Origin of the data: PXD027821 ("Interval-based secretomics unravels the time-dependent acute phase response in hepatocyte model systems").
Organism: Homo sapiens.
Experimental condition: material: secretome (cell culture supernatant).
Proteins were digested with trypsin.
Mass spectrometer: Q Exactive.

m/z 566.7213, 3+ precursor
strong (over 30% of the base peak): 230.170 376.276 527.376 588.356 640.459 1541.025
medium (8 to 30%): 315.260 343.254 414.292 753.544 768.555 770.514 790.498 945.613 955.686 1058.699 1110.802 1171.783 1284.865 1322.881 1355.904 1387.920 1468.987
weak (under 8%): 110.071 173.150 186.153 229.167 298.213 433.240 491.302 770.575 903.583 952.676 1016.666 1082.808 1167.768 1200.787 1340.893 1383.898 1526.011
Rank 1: (tmt)-IALLLK(tmt)PDK(tmt), secure, 99%
PTMs: a TMT 6/10/11-plex tag on the N-terminus, a TMT 6/10/11-plex tag on K6 and a TMT 6/10/11-plex tag on K9
Elemental formula: C72[13C]12H147N14[15N]3O18
Error: -0.2 ppm
Backbone bonds with an ion: 8 of 8
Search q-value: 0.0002
Protein match: Retinol-binding protein 5 (RBP5, P82980)
Taxon: Homo sapiens
Marked peaks:
376.28 y1
491.30 y2
588.36 y3
945.61 y4
1058.70 y5
1171.78 y6
1284.87 y7
1355.90 y8
343.25 b1
414.29 b2
527.38 b3
640.46 b4
753.54 b5
1110.80 b6
1322.88 b8
315.26 a1
1082.81 a6
298.21 internal ALL
230.17 intact tag